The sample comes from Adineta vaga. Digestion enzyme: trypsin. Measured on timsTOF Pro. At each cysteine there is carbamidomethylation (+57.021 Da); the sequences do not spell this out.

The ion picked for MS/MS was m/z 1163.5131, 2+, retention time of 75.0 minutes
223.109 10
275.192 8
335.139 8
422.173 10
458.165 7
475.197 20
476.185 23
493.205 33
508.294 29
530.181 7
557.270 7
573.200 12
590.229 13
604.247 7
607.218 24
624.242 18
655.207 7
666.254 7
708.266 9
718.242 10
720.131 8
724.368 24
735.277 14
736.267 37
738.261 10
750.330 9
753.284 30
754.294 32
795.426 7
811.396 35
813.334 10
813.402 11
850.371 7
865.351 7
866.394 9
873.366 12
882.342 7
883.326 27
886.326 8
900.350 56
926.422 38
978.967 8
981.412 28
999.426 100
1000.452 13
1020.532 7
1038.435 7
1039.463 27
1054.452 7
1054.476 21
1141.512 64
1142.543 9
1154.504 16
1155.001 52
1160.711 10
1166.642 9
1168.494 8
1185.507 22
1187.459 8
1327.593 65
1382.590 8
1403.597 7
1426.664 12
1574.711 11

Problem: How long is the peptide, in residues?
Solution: It has 20 residues.

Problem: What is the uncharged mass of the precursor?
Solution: 2325.012 Da. Working: subtract the proton mass 1.00728 from the m/z, then multiply by 2.

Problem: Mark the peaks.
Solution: 508.294 = y4; 724.368 = y6 +SE; 811.396 = y7 +S; 926.422 = y8 +D; 1054.476 = y9 +Q; 1141.512 = y10 +S; 1327.593 = y11 +W; 1426.664 = y12 +V; 422.173 = b4; 493.205 = b5 +A; 624.242 = b6 +M; 753.284 = b7 +E; 900.350 = b8 +F; 999.426 = b9 +V; 1185.507 = b10 +W; 475.197 = b5-18; 476.185 = b5-17; 607.218 = b6-17; 735.277 = b7-18; 736.267 = b7-17; 882.342 = b8-18; 883.326 = b8-17; 981.412 = b9-18; 1168.494 = b10-17; 1382.590 = b12-18; 223.109 = a2; 1154.504 = precursor-18(2+); 1155.001 = precursor-17(2+)

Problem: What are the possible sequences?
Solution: SYGNAMEFVWSQDSSEYAVR
Confidence in the match: near certain, 99%